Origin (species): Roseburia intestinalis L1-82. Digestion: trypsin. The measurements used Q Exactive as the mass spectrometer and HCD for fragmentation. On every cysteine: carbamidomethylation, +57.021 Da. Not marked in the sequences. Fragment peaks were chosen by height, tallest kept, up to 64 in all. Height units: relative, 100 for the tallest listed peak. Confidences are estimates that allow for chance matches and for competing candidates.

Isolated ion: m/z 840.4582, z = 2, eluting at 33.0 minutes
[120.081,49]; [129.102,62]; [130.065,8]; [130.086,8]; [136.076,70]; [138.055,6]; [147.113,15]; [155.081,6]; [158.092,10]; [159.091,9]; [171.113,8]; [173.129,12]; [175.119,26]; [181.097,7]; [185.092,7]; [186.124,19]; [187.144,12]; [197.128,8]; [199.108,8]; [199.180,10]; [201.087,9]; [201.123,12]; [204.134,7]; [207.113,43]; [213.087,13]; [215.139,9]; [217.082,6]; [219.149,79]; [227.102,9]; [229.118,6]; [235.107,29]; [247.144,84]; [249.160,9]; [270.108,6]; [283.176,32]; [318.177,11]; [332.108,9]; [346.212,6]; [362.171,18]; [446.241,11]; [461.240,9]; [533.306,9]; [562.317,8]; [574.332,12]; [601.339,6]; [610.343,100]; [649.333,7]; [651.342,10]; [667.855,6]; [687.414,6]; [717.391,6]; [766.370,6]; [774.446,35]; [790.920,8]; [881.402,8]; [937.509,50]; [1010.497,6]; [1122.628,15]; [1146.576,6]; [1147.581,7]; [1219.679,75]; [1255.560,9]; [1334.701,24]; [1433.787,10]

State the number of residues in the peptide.
15 residues long.

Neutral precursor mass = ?
1678.902 Da, which is the difference m/z − 1.00728 multiplied by 2.

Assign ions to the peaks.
[(120.081, "imm. F"), (136.076, "imm. Y"), (155.081, "PG internal"), (158.092, "y1-NH3"), (171.113, "GL internal"), (173.129, "SL-CO internal"), (175.119, "y1"), (185.092, "DP-CO internal"), (186.124, "GK internal"), (187.144, "LT-CO internal"), (197.128, "LT-H2O internal"), (201.123, "SL internal"), (213.087, "DP internal"), (215.139, "LT internal"), (219.149, "a2"), (247.144, "b2"), (270.108, "DPG internal"), (283.176, "PGK internal"), (346.212, "b3"), (362.171, "FVD internal"), (446.241, "PGKY internal"), (461.240, "b4"), (533.306, "y9^2"), (574.332, "y5"), (601.339, "y11-H2O^2"), (610.343, "y11^2"), (667.855, "y12^2"), (687.414, "y6"), (717.391, "y13^2"), (774.446, "y7"), (790.920, "y14^2"), (937.509, "y8"), (1122.628, "y10"), (1219.679, "y11"), (1334.701, "y12")]

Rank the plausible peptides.
1. VFVDPGKYSLTQGLR, very strong, 99%

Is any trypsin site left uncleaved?
1, located after K7.

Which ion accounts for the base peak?
The peak at m/z 610.343 is assigned to y11^2, which represents the last 11 residues (PGKYSLTQGLR), charge 2+.

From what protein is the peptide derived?
Plasmin and fibronectin-binding protein A (pfbA, A0AAQ2Z5E0), residues 237 to 251; number of other genes with the same peptide: 1.

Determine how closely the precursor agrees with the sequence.
-1.4 ppm, based on a calculated m/z of 840.4594.